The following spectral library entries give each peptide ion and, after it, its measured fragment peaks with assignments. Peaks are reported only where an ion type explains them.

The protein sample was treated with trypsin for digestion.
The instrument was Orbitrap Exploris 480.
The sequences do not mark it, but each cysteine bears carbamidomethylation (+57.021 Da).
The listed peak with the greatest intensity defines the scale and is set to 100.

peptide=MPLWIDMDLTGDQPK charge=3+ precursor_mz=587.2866
pico 129.102 intens. 38 [y1-H2O],
pico 130.086 intens. 14 [y1-NH3],
pico 147.113 intens. 26 [y1],
pico 226.155 intens. 13 [y2-H2O],
pico 244.166 intens. 88 [y2],
pico 342.182 intens. 21 [b3],
pico 355.198 intens. 28 [y3-NH3],
pico 528.263 intens. 24 [b4],
pico 544.273 intens. 89 [y5],
pico 641.350 intens. 19 [b5],
pico 645.320 intens. 100 [y6],
pico 756.372 intens. 41 [b6],
pico 758.403 intens. 13 [y7],
pico 1002.442 intens. 55 [b8]
Probability: 99%

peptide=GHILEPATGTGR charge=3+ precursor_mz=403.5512
pico 110.071 intens. 74 [H immonium],
pico 112.087 intens. 4 [R-NH3 immonium],
pico 157.108 intens. 3 [y1-H2O],
pico 175.119 intens. 24 [y1],
pico 195.088 intens. 6 [b2],
pico 308.171 intens. 4 [b3],
pico 315.177 intens. 5 [y3-H2O],
pico 390.210 intens. 5 [y4],
pico 544.284 intens. 3 [y6-H2O],
pico 550.299 intens. 8 [b5],
pico 576.317 intens. 100 [y11 2+]
Probability: 95%

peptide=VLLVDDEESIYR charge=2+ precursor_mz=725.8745
pico 136.076 intens. 2 [Y immonium],
pico 175.119 intens. 7 [y1],
pico 185.165 intens. 42 [a2],
pico 199.180 intens. 4 [LL-CO internal],
pico 213.160 intens. 45 [b2],
pico 227.176 intens. 3 [LL internal],
pico 321.156 intens. 1 [y2-NH3],
pico 326.244 intens. 14 [b3],
pico 328.187 intens. 2 [LVD internal],
pico 338.182 intens. 3 [y2],
pico 451.266 intens. 2 [y3],
pico 538.298 intens. 9 [y4],
pico 667.340 intens. 9 [y5],
pico 778.373 intens. 2 [y6-H2O],
pico 796.382 intens. 20 [y6],
pico 911.409 intens. 27 [y7],
pico 1008.427 intens. 2 [y8-H2O],
pico 1009.415 intens. 3 [y8-NH3],
pico 1026.436 intens. 100 [y8],
pico 1107.495 intens. 3 [y9-H2O],
pico 1125.505 intens. 84 [y9],
pico 1220.581 intens. 2 [y10-H2O],
pico 1238.589 intens. 74 [y10],
pico 1351.672 intens. 6 [y11]
Probability: 99%